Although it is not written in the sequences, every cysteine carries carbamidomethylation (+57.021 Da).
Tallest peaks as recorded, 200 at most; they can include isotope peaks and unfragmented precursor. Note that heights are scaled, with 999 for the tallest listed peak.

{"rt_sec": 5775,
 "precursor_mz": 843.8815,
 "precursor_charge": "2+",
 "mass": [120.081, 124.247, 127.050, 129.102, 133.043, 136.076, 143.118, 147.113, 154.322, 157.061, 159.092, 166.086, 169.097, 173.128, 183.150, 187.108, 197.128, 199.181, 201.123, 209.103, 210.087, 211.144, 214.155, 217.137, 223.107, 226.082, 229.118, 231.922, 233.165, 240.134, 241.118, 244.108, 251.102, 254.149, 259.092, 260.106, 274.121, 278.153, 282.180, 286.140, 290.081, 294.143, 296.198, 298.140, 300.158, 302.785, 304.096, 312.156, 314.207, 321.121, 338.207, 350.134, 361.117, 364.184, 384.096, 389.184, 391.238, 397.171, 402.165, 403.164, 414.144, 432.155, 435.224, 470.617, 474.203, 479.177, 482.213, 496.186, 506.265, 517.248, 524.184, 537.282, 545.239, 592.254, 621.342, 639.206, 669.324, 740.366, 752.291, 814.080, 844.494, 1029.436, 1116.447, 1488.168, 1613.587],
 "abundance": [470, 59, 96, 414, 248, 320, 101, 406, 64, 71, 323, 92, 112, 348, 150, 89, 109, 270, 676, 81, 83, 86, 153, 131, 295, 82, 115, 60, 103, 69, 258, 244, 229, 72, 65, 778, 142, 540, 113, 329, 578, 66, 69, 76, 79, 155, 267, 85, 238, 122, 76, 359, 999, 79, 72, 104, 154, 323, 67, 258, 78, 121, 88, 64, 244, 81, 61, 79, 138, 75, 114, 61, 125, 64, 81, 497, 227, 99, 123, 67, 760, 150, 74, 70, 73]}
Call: GDMQLICEAYDIMK
Confidence: 99%
Other possibilities: none
Formula: C71H115N17O24S3
Precursor mass error: +1.3 ppm
Explained intensity: 21%
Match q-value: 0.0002
Neutral mass: 1685.748 Da
Termini: one end was not made by the enzyme
Residues whose order the peaks leave open: G1-M3, C7-E8
Ion assignments:
278.153  y2
129.102  y1-H2O
147.113  y1
136.076  imm Y
304.096  b3
133.043  imm C(cam)
669.324  y5
391.238  y3
1029.436  y8
506.265  y4
545.239  b5
432.155  b4
740.366  y6
414.144  b4-H2O
517.248  a5

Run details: The specimen is from Saccharomyces cerevisiae. Sample conditions: medium: YPD. Peptides were produced with trypsin as the protease. Note that the instrument was Q Exactive HF.